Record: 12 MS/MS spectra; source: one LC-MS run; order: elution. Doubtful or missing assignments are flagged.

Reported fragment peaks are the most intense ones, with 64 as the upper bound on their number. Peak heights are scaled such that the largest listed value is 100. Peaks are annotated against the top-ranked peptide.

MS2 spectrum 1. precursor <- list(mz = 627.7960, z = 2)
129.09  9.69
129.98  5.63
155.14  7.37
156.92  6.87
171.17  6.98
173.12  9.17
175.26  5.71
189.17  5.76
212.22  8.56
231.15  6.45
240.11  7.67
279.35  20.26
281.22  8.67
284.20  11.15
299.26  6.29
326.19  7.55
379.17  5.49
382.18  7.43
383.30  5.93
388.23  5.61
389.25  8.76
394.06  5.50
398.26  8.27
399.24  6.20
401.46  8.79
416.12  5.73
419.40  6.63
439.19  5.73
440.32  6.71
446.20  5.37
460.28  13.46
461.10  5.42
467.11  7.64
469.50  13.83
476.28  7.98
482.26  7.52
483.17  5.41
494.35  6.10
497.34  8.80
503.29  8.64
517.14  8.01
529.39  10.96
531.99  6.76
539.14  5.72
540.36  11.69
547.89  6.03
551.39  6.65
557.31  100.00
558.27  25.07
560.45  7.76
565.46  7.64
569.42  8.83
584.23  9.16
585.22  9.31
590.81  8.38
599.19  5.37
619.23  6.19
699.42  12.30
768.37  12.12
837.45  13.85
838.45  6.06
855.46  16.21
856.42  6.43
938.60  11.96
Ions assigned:
y1 175.26
y4 460.28
y5 557.31
y7 699.42
b4 389.25
y5-17 540.36
y8-98 768.37
y9-98 855.46
b3-18 284.20
b6-98 529.39
a2 173.12
y4 isotope 461.10
y5 isotope 558.27
y9-98 isotope 856.42
Candidates, best first:
#1 LSTSS(ph)AAPPTSR: moderate, 75%
#2 LS(ph)TSSAAPPTSR: very low, 15%
These differ only in where the modification sits.
Observed mass: 1253.577 Da

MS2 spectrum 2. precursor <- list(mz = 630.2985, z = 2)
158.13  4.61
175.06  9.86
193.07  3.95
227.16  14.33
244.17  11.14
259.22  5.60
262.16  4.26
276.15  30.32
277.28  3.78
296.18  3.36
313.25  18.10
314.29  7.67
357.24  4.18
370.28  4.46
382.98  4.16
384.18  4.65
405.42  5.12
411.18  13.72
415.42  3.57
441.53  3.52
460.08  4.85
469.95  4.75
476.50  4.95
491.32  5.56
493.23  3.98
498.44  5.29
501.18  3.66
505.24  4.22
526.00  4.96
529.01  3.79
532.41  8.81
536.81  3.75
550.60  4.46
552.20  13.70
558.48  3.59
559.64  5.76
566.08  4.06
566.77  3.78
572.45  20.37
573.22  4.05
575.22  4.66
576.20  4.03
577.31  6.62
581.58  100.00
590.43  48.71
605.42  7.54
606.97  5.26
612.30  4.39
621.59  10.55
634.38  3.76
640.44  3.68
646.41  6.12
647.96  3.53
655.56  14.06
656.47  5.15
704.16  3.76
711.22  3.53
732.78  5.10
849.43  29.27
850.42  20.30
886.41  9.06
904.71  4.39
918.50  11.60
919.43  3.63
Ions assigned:
y1 175.06
y2 276.15
y5 605.42
y7 849.43
b2 244.17
b3 411.18
y1-17 158.13
y2-17 259.22
y8-98 918.50
b2-17 227.16
b3-98 313.25
b4-17 491.32
b8-98 886.41
precursor-98^2+ 581.58
precursor-18^2+ 621.59
y7 isotope 850.42
y8-98 isotope 919.43
Candidates, best first:
#1 SRS(ph)PFTVETR: very high, 99%
Calculated monoisotopic mass: 1258.5707 Da
Share of listed intensity explained: 51%
Observed mass: 1258.582 Da
Stretches of unproven order: S1-R2, P4-F5, T6-E8

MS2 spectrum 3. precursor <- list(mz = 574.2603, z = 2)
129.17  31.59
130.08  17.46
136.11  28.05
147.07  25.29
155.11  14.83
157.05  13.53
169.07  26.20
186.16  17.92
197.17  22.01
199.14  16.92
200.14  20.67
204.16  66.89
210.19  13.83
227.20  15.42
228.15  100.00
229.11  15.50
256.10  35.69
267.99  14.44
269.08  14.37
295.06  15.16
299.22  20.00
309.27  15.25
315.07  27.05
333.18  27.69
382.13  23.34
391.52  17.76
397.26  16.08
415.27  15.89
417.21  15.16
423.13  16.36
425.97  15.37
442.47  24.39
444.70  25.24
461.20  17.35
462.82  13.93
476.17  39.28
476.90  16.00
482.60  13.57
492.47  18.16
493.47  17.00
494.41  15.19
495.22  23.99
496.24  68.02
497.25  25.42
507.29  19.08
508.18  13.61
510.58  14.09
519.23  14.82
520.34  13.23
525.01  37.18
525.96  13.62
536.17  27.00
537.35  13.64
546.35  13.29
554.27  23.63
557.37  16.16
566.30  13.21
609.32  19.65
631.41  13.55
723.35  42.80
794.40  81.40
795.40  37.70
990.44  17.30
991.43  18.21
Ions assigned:
y1 147.07
y2 204.16
y3 333.18
y4 496.24
y5 609.32
y6 723.35
y7 794.40
y1-18 129.17
y2-18 186.16
b2-98 157.05
b3-98 256.10
b6-98 554.27
precursor-98^2+ 525.01
immonium Y 136.11
y4 isotope 497.25
y7 isotope 795.40
Candidates, best first:
#1 SS(ph)VANIYEGK: low, 60%
#2 S(ph)SVANIYEGK: very low, 35%
These differ only in where the modification sits.
Observed mass: 1146.506 Da

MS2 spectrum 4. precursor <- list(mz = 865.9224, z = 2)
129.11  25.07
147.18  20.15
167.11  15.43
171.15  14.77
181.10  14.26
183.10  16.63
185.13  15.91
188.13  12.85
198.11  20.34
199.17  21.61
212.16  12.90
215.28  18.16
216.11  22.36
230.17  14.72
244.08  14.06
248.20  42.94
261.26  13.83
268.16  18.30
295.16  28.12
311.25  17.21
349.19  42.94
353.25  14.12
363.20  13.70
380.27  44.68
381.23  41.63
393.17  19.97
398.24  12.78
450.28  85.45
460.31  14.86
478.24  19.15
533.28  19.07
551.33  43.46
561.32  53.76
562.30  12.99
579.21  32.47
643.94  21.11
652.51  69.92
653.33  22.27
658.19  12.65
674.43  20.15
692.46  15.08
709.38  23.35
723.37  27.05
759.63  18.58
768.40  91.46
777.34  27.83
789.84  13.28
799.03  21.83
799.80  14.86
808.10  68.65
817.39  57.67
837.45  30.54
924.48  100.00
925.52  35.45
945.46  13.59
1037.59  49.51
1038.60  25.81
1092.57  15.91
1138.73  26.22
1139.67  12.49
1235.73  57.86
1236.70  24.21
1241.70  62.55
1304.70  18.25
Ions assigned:
y1 147.18
y2 248.20
y3 349.19
y4 450.28
y5 551.33
y6 652.51
y7 723.37
y8 837.45
y9 924.48
y10 1037.59
y11 1138.73
y12 1235.73
b2 216.11
y1-18 129.11
y2-18 230.17
y5-18 533.28
y13-98 1304.70
b2-18 198.11
b2-17 199.17
b3-18 311.25
b4-98 398.24
b4-18 478.24
b7-98 709.38
a2 188.13
precursor-98^2+ 817.39
y6 isotope 653.33
y9 isotope 925.52
y10 isotope 1038.60
y11 isotope 1139.67
y12 isotope 1236.70
Candidates, best first:
#1 QSIS(ph)PTLSNATTTTTK: high, 90%
#2 QS(ph)ISPTLSNATTTTTK: very low, 10%
These differ only in where the modification sits.
Calculated monoisotopic mass: 1729.8135 Da
Share of listed intensity explained: 54%
Observed mass: 1729.830 Da
Stretches of unproven order: Q1-S2, I3-S4

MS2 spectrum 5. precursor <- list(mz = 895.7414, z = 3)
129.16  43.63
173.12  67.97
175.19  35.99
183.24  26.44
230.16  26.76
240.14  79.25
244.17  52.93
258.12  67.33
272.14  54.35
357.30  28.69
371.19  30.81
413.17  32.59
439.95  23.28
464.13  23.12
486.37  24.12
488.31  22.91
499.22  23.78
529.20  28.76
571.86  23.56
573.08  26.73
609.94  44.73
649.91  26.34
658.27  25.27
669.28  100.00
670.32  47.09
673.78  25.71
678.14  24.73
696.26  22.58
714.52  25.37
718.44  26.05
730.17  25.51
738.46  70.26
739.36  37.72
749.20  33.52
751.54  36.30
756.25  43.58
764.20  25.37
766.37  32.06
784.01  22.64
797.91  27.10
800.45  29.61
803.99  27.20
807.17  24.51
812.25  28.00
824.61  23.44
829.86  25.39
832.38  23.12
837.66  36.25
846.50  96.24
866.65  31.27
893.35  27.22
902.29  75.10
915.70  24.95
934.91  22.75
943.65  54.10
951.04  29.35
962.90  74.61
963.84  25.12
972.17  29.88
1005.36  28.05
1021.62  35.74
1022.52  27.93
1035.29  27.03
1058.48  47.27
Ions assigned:
y1 175.19
y2 272.14
y3 371.19
y6 669.28
y15^3+ 573.08
y16^2+ 902.29
y17^2+ 951.04
y7-98 738.46
b3-98 258.12
b4-98 357.30
b6-98 529.20
b17-98^2+ 812.25
y6 isotope 670.32
y7-98 isotope 739.36
Candidates, best first:
#1 SS(ph)TVTAGTPSSSSSIQYKS(ph)PSNVPR: very low, 15%
#2 S(ph)STVTAGTPSSSSSIQYKS(ph)PSNVPR: very low, 10%
#3 SSTVTAGT(ph)PSSSSSIQYKS(ph)PSNVPR: very low, 10%
#4 SSTVT(ph)AGTPSSSSSIQYKS(ph)PSNVPR: very low, 10%
#5 something unlisted: low, 55%
These differ only in where the modification sits.
Observed mass: 2684.202 Da

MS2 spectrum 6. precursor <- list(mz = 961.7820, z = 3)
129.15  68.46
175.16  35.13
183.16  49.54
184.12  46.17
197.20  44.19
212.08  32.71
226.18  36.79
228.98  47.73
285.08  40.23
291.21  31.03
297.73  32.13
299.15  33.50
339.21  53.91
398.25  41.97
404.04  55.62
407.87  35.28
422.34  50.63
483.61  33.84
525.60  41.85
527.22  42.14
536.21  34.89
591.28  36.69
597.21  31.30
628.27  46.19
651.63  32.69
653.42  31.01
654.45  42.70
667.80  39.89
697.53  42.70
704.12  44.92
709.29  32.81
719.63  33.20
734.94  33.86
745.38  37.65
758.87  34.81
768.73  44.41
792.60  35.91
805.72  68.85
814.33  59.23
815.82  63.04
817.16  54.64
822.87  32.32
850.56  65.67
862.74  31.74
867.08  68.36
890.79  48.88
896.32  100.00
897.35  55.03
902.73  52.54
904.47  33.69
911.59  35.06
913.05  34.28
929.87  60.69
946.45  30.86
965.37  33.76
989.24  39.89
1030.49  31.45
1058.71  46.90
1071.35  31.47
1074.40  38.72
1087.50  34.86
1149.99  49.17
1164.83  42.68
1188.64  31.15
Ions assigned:
y3 291.21
y4 422.34
y8 850.56
y11 1188.64
y20^2+ 1058.71
b3 339.21
b6 654.45
a2 197.20
Candidates, best first:
#1 (pyro)-QINSNNNSGININNNTSHNSNINMGSK: high, 90%
Calculated monoisotopic mass: 2882.2962 Da
Share of listed intensity explained: 13%
Observed mass: 2882.324 Da
Stretches of unproven order: Q1-N3, S4-N6, S8-T16, S17-N19, S20-N23, G25-K27

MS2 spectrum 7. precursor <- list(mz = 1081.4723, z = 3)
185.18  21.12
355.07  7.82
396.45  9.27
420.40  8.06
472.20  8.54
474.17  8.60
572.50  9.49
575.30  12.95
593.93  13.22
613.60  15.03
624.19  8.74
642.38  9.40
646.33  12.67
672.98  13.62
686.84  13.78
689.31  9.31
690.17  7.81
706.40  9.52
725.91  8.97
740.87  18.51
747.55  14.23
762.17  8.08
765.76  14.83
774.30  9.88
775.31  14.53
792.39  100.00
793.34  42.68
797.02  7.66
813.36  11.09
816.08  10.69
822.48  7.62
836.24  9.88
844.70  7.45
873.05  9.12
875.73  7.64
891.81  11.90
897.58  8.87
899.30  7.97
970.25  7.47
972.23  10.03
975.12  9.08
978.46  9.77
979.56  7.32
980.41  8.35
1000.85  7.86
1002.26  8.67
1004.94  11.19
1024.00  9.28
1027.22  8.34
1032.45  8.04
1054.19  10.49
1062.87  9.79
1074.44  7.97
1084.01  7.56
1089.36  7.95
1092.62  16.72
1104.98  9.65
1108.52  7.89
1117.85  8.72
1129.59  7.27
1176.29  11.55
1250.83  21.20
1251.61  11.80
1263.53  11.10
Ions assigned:
y4 420.40
y8 792.39
y10 978.46
y11 1092.62
y13 1250.83
b15^2+ 816.08
y8-17 775.31
y11-18 1074.44
y15-18^2+ 747.55
b6-98 575.30
b20-98^2+ 1027.22
b21-98^2+ 1084.01
y8 isotope 793.34
y10 isotope 979.56
Candidates, best first:
#1 TGS(ph)PHLPQGTMDAEQTNM(ox)GTNSVPTSSASSR: low, 55%
#2 T(ph)GSPHLPQGTMDAEQTNM(ox)GTNSVPTSSASSR: very low, 25%
#3 T(ph)GSPHLPQGTM(ox)DAEQTNMGTNSVPTSSASSR: very low, 5%
#4 something unlisted: very low, 15%
These differ only in where the modification sits.
Observed mass: 3241.395 Da

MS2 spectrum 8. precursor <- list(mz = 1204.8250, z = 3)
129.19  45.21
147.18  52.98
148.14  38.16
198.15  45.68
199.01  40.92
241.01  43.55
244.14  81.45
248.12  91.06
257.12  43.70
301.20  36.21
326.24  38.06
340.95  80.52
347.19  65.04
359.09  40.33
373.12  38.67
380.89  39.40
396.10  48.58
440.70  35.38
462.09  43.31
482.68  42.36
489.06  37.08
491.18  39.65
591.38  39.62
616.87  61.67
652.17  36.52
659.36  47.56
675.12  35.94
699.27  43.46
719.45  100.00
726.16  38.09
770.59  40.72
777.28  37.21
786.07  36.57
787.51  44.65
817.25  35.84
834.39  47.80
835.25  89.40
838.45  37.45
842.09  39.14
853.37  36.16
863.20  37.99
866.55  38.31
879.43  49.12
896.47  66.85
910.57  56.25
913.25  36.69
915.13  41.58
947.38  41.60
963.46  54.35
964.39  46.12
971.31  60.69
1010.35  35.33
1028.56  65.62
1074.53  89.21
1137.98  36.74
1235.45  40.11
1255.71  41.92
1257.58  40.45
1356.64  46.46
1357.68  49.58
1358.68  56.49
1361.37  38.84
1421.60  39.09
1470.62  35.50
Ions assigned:
y1 147.18
y2 248.12
y3 347.19
y5 591.38
y6 719.45
y7 834.39
y8 963.46
y10 1255.71
y11 1356.64
y12 1470.62
b4 257.12
b8 659.36
b2 or y1-18 129.19
y11 isotope 1357.68
Candidates, best first:
#1 GAGADATDTQEQDDVGGS(ph)GTTQNTYEEDQEDVTK: very low, 25%
#2 GAGADATDTQEQDDVGGSGT(ph)TQNTYEEDQEDVTK: very low, 25%
#3 GAGADATDT(ph)QEQDDVGGSGTTQNTYEEDQEDVTK: very low, 15%
#4 GAGADATDTQEQDDVGGSGTT(ph)QNTYEEDQEDVTK: very low, 15%
#5 something unlisted: very low, 20%
These differ only in where the modification sits.
Observed mass: 3611.453 Da

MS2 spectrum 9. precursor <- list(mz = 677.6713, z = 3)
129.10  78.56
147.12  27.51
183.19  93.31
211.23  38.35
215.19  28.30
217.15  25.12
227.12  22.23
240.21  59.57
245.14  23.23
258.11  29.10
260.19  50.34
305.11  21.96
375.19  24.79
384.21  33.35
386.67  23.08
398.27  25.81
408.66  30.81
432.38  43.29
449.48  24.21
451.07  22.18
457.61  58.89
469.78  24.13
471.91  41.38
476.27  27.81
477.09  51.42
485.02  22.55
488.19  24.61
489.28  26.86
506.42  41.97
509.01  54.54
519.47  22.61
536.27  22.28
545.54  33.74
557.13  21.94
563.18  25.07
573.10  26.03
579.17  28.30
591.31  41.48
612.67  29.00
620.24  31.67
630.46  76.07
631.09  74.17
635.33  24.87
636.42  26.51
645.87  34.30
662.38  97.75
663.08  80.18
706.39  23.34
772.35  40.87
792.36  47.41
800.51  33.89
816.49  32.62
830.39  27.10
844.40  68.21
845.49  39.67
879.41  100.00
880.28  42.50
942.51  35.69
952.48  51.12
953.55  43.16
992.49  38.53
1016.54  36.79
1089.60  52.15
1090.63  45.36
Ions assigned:
y1 147.12
y2 260.19
y3 375.19
y4 432.38
y8 792.36
y9 879.41
y10 992.49
y11 1089.60
y11^2+ 545.54
b6^2+ 398.27
b7 942.51
b10^2+ 620.24
b14^2+ 800.51
a1 or y1-18 129.10
b4-17 or y11-18^2+ 536.27
y9 isotope 880.28
y11 isotope 1090.63
Candidates, best first:
#1 RKTS(ph)ELFPLSGSESGDIK: moderate, 75%
#2 RKT(ph)SELFPLSGSESGDIK: very low, 25%
These differ only in where the modification sits.
Observed mass: 2029.992 Da

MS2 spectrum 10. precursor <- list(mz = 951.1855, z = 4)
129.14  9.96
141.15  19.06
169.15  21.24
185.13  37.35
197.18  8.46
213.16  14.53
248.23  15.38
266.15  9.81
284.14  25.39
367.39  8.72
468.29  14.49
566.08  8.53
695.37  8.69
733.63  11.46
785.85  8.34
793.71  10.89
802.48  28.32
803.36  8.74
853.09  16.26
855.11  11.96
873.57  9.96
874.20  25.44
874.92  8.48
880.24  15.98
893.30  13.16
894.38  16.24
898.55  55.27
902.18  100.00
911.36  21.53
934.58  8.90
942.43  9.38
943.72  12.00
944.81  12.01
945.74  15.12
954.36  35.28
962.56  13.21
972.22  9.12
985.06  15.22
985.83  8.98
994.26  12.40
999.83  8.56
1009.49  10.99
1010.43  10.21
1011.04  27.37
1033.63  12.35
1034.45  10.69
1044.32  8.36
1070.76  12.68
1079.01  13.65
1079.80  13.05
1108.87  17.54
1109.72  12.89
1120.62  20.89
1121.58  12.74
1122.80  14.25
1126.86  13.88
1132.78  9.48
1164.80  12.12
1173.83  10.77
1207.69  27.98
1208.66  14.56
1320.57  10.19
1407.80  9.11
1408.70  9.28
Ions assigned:
y2 248.23
y6 733.63
y6^2+ 367.39
y8 962.56
y9 1033.63
y10 1120.62
y11 1207.69
y12 1320.57
y13 1407.80
y15^2+ 802.48
y16^2+ 853.09
y18^2+ 954.36
y20^2+ 1079.01
y21^2+ 1122.80
b2 213.16
y1-18 129.14
a2 185.13
a5 468.29
y10 isotope 1121.58
y11 isotope 1208.66
y13 isotope 1408.70
Candidates, best first:
#1 LVPADSDEEEY(ph)ETSHISDTPVSLSSANDRESLTK: low, 40%
#2 LVPADS(ph)DEEEYETSHISDTPVSLSSANDRESLTK: very low, 30%
#3 LVPADSDEEEYET(ph)SHISDTPVSLSSANDRESLTK: very low, 5%
#4 LVPADSDEEEYETS(ph)HISDTPVSLSSANDRESLTK: very low, 5%
These differ only in where the modification sits.
Observed mass: 3800.713 Da

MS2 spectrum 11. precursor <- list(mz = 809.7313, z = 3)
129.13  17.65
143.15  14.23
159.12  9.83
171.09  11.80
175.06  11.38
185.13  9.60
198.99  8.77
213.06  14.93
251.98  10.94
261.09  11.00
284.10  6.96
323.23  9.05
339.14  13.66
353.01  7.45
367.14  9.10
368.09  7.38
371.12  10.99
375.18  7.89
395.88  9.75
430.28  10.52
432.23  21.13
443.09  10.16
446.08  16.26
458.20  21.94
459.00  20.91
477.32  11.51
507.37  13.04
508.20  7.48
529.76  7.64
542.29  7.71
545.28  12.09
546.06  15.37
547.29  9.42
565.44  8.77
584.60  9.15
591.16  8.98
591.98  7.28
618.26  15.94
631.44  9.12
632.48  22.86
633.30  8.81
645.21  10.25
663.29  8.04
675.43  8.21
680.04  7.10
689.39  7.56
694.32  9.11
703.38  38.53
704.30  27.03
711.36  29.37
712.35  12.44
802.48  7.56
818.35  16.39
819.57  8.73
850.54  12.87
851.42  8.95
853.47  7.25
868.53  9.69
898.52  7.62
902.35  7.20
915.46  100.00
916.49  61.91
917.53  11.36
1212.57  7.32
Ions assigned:
y1 175.06
y3 375.18
y5 545.28
y6 632.48
y7 703.38
y8 818.35
y9 915.46
y9^2+ 458.20
y12 1212.57
y16^2+ 853.47
b2 171.09
b6-18 591.16
a2 143.15
a7 694.32
y6 isotope 633.30
y9 isotope 916.49
Candidates, best first:
#1 VASSS(ph)PLKPTS(ph)PTVPDASVASLR: very low, 30%
#2 VASS(ph)S(ph)PLKPTSPTVPDASVASLR: very low, 20%
#3 VAS(ph)SS(ph)PLKPTSPTVPDASVASLR: very low, 15%
#4 VASS(ph)SPLKPTS(ph)PTVPDASVASLR: very low, 10%
#5 something unlisted: very low, 25%
These differ only in where the modification sits.
Observed mass: 2426.172 Da

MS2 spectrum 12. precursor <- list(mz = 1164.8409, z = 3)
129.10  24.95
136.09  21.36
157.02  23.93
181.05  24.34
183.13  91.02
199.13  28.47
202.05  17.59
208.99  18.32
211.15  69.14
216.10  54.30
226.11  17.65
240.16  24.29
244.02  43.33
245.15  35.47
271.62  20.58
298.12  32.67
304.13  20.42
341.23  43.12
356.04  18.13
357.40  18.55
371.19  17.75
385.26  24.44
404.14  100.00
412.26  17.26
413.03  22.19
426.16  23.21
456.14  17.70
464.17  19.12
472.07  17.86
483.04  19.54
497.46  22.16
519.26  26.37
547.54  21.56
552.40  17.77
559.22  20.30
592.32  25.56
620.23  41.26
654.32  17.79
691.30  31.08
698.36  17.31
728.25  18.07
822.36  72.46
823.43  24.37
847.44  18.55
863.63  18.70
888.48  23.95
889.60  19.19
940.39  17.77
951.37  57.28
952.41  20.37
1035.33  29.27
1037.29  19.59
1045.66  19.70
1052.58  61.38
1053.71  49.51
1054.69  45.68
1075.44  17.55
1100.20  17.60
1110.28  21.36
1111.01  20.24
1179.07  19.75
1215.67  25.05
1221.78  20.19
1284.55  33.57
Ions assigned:
y4 404.14
y5 519.26
y6 620.23
y7 691.30
y8 822.36
y9 951.37
y10 1052.58
b2 244.02
b3 341.23
b16^2+ 888.48
y1-18 157.02
y12-98 1284.55
b2-18 226.11
a2 216.10
a4 426.16
immonium Y 136.09
y8 isotope 823.43
y9 isotope 952.41
y10 isotope 1053.71
Candidates, best first:
#1 NEPISNSLYSAIKDNEDGYS(ph)YTEMATDASAR: moderate, 75%
#2 NEPISNSLYS(ph)AIKDNEDGYSYTEMATDASAR: very low, 10%
#3 NEPISNS(ph)LYSAIKDNEDGYSYTEMATDASAR: very low, 5%
These differ only in where the modification sits.
Observed mass: 3491.501 Da

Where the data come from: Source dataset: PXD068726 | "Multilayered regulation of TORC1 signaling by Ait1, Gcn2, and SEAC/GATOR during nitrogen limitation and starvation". Sample origin: Saccharomyces cerevisiae. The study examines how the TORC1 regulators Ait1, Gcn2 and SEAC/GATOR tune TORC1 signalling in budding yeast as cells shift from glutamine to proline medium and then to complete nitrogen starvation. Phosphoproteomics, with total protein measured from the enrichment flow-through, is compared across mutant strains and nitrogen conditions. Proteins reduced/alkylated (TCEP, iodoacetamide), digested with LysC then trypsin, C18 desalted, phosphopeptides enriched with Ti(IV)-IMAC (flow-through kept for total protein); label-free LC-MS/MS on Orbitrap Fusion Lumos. Proteins were digested with trypsin. The mass spectrometer was Orbitrap Fusion Lumos. Fragments were measured at unit resolution, so match them within 0.5 m/z.